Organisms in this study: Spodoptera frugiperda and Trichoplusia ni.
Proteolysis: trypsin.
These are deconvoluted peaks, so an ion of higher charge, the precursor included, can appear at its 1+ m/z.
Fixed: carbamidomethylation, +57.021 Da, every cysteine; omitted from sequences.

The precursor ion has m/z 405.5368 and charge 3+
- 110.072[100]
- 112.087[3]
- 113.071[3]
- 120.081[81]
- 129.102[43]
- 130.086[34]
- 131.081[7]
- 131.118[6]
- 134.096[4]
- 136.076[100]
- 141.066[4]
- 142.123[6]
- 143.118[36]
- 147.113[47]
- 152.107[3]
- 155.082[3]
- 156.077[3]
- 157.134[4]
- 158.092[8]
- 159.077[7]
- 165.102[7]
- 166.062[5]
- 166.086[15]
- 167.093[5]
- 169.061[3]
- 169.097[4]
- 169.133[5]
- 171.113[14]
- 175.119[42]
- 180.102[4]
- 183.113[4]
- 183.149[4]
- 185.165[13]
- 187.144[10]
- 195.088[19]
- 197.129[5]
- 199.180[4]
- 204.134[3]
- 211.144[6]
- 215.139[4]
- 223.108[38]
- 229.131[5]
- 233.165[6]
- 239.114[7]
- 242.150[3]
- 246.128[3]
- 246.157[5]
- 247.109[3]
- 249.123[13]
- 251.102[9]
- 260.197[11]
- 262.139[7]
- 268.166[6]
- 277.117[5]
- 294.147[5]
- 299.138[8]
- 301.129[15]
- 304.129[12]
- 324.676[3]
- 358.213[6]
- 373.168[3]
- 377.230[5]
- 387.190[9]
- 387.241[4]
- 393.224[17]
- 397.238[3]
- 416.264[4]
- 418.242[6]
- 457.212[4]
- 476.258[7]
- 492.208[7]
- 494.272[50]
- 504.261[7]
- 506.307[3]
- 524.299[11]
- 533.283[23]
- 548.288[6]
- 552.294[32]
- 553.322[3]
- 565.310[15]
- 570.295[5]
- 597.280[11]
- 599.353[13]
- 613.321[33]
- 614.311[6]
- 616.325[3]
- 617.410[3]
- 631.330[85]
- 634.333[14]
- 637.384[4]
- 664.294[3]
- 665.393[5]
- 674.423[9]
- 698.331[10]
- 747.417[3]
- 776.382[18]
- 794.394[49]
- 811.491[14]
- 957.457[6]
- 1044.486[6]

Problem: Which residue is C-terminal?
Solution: R = arginine.

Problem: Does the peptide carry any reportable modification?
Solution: Modifications to report: none.

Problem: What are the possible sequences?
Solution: VASYYHTFAR
P(correct): 99%

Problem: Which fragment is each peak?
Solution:
imm H	110.072
imm R-NH3	112.087
imm F	120.081
AS-CO internal	131.081
imm Y	136.076
AS-H2O internal	141.066
a2	143.118
y1-NH3	158.092
AS internal	159.077
b2	171.113
y1	175.119
SY-CO internal	223.108
y2-NH3	229.131
HT internal	239.114
y2	246.157
TF internal	249.123
SY internal	251.102
YH internal	301.129
y3	393.224
y4-H2O	476.258
y4	494.272
y5-H2O	613.321
y5	631.330
y6-H2O	776.382
y6	794.394
y7	957.457
y8	1044.486